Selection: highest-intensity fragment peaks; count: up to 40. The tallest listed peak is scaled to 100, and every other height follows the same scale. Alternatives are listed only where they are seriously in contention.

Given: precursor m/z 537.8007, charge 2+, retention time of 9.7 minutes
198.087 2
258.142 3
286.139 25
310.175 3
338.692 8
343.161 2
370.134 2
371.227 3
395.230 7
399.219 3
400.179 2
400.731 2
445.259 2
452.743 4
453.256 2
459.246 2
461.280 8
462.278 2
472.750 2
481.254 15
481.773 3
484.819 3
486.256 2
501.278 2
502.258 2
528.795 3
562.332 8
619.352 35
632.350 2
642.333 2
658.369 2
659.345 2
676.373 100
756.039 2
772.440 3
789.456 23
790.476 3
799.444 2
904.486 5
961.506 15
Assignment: IGDIGGTGKTR, 0.99
Monoisotopic mass: 1073.5829 Da; Error: +3.6 ppm; Matched intensity: 89%; Species: Cicer arietinum; Specificity: one end was not made by the enzyme
Fragment matches:
a3: 258.142
b3: 286.139
y6++: 310.175
y7++: 338.692
internal-GDIG: 343.161
a4: 371.227
y8++: 395.230
b4: 399.219
y9++: 452.743
y4: 461.280
y10-NH3++: 472.750
y10++: 481.254
p-H2O++: 528.795
y5: 562.332
y6: 619.352
y7-H2O: 658.369
y7-NH3: 659.345
y7: 676.373
y8-NH3: 772.440
y8: 789.456
b9: 799.444
y9: 904.486
y10: 961.506

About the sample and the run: Data acquired on timsTOF Pro.